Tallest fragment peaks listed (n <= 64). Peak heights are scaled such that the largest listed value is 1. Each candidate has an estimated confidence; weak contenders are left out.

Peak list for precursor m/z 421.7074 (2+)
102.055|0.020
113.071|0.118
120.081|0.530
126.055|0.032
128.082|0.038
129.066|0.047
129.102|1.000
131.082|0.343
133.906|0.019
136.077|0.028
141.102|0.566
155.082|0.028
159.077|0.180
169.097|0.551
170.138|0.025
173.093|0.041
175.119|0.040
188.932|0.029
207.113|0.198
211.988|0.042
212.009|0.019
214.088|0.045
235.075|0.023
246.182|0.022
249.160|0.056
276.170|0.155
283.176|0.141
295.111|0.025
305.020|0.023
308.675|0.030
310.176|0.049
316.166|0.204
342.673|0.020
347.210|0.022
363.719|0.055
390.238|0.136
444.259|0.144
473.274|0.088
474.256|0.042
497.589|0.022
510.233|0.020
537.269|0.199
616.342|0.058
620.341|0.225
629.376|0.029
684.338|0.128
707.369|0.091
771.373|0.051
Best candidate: ASFM[+15.9949]SGVK [0.99]
Elemental formula: C36H59N9O12S | Theoretical neutral mass: 841.4004 Da | Matched intensity: 50% | Bond coverage: 5 of 7 | Source protein: 4-hydroxy-tetrahydrodipicolinate reductase (dapB, P42976) | Protein's organism: Bacillus subtilis | Order not shown by the fragments: S5-G6, V7-K8
Explained peaks: 129.102 y1-H2O; 120.081 Imm-F; 131.082 a2; 620.341 y6-CH4SO; 537.269 y5; 159.077 b2; 390.238 y4; 684.338 y6; 707.369 y7-CH4SO; 473.274 y5-CH4SO; 771.373 y7; 246.182 y2; 342.673 y6^2

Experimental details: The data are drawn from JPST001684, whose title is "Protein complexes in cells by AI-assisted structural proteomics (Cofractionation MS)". Sampled organism(s): Bacillus subtilis subsp. subtilis str. 168. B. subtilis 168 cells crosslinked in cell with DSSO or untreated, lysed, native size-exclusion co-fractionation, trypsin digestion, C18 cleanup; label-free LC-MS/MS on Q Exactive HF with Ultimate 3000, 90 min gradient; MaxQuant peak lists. Conditions of this sample: strain: 168. Proteins were subjected to digestion with trypsin.